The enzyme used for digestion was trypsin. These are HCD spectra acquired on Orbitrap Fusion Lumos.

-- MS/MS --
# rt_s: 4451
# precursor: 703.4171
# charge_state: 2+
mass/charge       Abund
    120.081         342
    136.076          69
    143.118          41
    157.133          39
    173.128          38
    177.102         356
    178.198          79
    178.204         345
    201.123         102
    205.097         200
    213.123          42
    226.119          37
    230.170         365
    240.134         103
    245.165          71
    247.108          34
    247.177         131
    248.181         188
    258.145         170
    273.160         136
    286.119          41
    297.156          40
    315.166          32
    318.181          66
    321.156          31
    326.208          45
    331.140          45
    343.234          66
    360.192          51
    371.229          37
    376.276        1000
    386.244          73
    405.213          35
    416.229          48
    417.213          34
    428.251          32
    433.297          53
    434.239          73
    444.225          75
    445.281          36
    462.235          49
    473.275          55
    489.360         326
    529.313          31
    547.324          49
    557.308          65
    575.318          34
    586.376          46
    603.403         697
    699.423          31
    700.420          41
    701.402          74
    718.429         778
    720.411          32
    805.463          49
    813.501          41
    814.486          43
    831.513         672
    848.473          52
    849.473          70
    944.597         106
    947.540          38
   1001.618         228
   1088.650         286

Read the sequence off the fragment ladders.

Neutral mass 1404.820 Da (precursor m/z 703.4171, 2+).

The y-ion series, read from the C-terminus, with a start of 19.018 (water plus a proton):
y1 376.276: +357.258 = K(+229.16)
y2 489.360: +113.084 = L/I
y3 603.403: +114.043 = N
y4 718.429: +115.026 = D
y5 831.513: +113.084 = L/I
y6 944.597: +113.084 = L/I
y7 1001.618: +57.021 = G
y8 1088.650: +87.032 = S
Between the last y ion and the whole peptide (MH+): 317.18 = residues not identified by this step

b ladder (N-terminus first), start = proton (1.007):
b2 205.097: +204.090 = a gap that fits F + G (order open)
b3 318.181: +113.084 = L/I
b4 405.213: +87.032 = S
b5 462.235: +57.022 = G
b6 575.318: +113.083 = L/I

Together the steps give [204.090]LSGLLDNLK[TMT6plex], with each open stretch written as its mass. Any L could be I.

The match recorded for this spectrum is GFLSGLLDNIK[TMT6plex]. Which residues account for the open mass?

The gap of 204.090 is GF, calculated 204.090.
Whole peptide: calculated 1404.818 Da, measured 1404.820.

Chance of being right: 99%
Peak identities: 120.081 F immonium, 173.128 internal-LS-CO, 177.102 a_2, 201.123 internal-LS, 205.097 b_2, 230.170 cleaved tag, 240.134 internal-LSG-H2O, 258.145 internal-LSG, 318.181 b_3, 371.229 internal-LSGL, 376.276 y_1, 405.213 b_4, 434.239 a_5, 444.225 b_5-H2O, 462.235 b_5, 489.360 y_2, 547.324 a_6, 557.308 b_6-H2O, 575.318 b_6, 586.376 y_3-NH3, 603.403 y_3, 700.420 y_4-H2O, 701.402 y_4-NH3, 718.429 y_4, 813.501 y_5-H2O, 814.486 y_5-NH3, 831.513 y_5, 944.597 y_6, 1001.618 y_7, 1088.650 y_8